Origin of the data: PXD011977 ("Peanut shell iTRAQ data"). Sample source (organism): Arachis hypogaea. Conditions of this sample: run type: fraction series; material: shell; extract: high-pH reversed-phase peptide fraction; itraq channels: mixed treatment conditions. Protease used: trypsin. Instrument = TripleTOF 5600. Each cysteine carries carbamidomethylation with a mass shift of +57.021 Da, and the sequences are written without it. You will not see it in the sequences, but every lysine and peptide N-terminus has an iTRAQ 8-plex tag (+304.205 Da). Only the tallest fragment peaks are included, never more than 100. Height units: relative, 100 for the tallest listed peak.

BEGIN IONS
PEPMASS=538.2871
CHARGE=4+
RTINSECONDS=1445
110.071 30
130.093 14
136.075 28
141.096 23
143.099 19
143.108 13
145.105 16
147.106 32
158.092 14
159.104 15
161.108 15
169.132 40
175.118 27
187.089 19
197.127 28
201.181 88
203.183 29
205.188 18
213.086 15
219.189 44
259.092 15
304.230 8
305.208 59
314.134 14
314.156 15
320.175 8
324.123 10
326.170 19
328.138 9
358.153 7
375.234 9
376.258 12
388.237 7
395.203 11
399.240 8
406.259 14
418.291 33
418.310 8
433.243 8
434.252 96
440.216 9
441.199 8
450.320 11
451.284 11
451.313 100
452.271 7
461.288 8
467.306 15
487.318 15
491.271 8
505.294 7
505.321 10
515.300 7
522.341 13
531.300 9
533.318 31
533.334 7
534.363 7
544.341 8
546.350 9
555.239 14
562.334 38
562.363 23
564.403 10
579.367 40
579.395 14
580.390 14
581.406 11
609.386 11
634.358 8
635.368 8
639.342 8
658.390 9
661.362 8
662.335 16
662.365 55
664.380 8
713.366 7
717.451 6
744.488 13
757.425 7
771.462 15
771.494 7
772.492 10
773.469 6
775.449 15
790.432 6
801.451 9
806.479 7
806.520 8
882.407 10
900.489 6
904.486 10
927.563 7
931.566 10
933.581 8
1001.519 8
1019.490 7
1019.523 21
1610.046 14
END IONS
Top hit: EVELEDPVENIGAK [confident, 99%]
Formula: C80[13C]14H156N22[15N]2O32 | Matched intensity: 30% | Bonds covered: 10 of 13 | Stretches of unproven order: P7-E9, N10-I11
Peak assignments: tag ion at 305.21, int. PVE at 326.17, a1 at 406.26, b1 at 434.25, y1 at 451.31, a2 at 505.32, b2-H2O at 515.30, y2 at 522.34, b2 at 533.32, y3 at 579.37, a3 at 634.36, b3 at 662.37, b4-H2O at 757.43, b4 at 775.45, y5 at 806.52, b5 at 904.49, b6-H2O at 1001.52, b6 at 1019.52